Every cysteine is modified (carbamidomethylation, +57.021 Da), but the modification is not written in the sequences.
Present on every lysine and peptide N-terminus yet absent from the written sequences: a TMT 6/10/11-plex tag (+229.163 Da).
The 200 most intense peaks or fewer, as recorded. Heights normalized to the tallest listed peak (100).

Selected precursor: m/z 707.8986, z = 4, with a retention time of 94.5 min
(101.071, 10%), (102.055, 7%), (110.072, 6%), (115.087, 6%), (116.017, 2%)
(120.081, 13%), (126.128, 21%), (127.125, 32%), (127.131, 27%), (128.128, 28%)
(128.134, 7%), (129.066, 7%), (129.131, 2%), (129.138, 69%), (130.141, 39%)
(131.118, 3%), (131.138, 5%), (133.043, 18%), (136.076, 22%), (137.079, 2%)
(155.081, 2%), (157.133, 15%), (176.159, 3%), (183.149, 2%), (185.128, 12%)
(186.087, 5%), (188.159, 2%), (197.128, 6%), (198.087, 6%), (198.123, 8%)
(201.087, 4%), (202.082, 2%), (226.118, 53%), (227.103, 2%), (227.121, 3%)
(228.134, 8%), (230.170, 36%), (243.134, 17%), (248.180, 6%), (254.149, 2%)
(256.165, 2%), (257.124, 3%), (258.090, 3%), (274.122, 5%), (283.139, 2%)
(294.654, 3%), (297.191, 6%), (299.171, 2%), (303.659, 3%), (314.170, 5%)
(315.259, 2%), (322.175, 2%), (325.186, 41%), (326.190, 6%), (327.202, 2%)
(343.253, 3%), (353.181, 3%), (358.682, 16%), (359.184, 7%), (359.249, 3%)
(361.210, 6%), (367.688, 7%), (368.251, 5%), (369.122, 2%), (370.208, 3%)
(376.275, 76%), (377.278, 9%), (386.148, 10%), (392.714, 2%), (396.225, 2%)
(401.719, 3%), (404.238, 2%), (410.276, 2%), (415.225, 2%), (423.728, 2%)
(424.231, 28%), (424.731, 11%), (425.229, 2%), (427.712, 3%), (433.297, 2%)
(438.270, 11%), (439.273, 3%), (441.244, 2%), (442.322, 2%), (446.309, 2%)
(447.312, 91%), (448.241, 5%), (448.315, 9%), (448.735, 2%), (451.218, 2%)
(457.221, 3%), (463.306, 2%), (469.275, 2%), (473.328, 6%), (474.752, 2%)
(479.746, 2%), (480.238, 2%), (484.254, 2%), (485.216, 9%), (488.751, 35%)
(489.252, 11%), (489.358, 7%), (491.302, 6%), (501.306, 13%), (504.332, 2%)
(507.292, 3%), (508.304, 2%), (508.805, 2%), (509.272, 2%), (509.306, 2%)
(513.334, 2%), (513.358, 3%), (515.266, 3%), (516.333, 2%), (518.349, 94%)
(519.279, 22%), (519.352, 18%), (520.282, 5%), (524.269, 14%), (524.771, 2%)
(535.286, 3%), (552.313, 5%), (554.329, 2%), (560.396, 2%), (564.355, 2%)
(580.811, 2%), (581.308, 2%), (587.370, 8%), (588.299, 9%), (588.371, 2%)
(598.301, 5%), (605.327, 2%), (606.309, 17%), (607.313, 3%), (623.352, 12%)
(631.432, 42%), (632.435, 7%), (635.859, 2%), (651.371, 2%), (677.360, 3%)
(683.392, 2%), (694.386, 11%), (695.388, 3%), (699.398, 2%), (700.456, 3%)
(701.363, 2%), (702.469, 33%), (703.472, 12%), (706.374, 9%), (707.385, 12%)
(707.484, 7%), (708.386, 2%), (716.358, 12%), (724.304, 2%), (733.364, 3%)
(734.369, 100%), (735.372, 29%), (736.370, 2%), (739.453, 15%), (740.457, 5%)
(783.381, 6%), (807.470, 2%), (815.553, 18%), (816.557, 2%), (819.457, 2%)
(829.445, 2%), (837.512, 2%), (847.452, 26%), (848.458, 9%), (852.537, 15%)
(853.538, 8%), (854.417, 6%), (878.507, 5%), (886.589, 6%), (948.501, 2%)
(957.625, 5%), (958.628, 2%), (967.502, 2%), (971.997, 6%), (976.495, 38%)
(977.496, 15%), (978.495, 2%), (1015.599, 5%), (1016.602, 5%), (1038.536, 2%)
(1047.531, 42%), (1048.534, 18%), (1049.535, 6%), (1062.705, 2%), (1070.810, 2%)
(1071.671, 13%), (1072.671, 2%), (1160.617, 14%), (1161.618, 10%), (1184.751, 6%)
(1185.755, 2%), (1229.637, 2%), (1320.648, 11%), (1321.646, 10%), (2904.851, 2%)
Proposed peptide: MSASQLEALCPQVINAALALAAK [very high, 99%]
Calculated mass: 2827.5706 Da; Bonds covered: 20 of 22; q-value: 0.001; Observed mass: 2827.565 Da
Labelled peaks:
b5 734.37
y3 518.35
y2 447.31
y1 376.28
reporter 129.14
int PQ 226.12
y4 631.43
b8 1047.53
int PQV 325.19
reporter 130.14
b7 976.50
intact tag 230.17
y5 702.47
reporter 127.13
b5 isotope 735.37
reporter 128.13
reporter 127.13
b6 847.45
b3 519.28
reporter 126.13
b8 isotope 1048.53
y6 815.55
y3 isotope 519.35
imm C(cam) 133.04
b4 606.31
int LE 243.13
b7 isotope 977.50
int AL-CO 157.13
b9 1160.62
y9 1071.67
y5 isotope 703.47
int PQVINA 623.35
b5-H2O 716.36
int AL 185.13
int PQVI 438.27
b10 1320.65
b9 isotope 1161.62
b10 isotope 1321.65
int CPQ 386.15
imm Q 101.07
y2 isotope 448.32
y1 isotope 377.28
b6 isotope 848.46
a5 706.37
int CPQV 485.22
b4-H2O 588.30
int QV 228.13
int PQ-CO 198.12
y4 isotope 632.44
imm E 102.06
reporter 128.13
int PQV isotope 326.19
b1 361.21
y7 886.59
y10 1184.75
b8 2nd isotope 1049.54
b2 448.24
int PQVIN 552.31
int LEA 314.17
int LC 274.12
reporter 131.14
int NA 186.09
y8 957.63
b3 isotope 520.28
int EA 201.09
int CP 258.09
int INAA 370.21
int NAA 257.12
int PQVI isotope 439.27
b4 isotope 607.31
int PQ isotope 227.12
y1-NH3 359.25
b7 2nd isotope 978.50
y9 isotope 1072.67
y6 isotope 816.56
a6 819.46
int INA 299.17
a7 948.50
int AAL 256.17
b5 2nd isotope 736.37
y8 isotope 958.63
y10 isotope 1185.76
b6-H2O 829.45
int VIN 327.20
reporter 129.13

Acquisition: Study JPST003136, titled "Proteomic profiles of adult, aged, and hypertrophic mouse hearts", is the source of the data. Source species: Mus musculus. Sample details: strain: C57BL/6J; material: heart left ventricle. Protein cleavage by trypsin. Instrument = Q Exactive; fragmentation = HCD.